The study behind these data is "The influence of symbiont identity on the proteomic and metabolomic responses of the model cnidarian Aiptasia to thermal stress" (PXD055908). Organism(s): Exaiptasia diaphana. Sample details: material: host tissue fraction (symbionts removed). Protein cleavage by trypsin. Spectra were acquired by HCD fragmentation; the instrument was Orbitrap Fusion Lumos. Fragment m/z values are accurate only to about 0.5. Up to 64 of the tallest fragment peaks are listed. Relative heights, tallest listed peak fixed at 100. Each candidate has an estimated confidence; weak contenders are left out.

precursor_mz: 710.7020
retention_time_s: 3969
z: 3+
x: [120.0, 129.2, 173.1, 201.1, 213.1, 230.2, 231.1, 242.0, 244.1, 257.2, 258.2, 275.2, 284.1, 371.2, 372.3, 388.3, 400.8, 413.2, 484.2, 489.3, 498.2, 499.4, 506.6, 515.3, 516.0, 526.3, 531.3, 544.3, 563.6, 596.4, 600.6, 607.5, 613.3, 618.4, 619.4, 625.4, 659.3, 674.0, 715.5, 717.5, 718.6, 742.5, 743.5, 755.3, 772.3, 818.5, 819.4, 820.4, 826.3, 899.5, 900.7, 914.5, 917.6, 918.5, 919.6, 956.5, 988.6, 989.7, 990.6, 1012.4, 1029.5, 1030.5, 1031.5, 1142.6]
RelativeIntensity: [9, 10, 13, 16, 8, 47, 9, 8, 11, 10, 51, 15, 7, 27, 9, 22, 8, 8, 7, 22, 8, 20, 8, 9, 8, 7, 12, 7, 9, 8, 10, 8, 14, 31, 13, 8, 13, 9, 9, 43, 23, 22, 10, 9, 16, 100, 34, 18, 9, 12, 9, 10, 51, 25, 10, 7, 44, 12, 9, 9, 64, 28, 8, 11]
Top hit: none found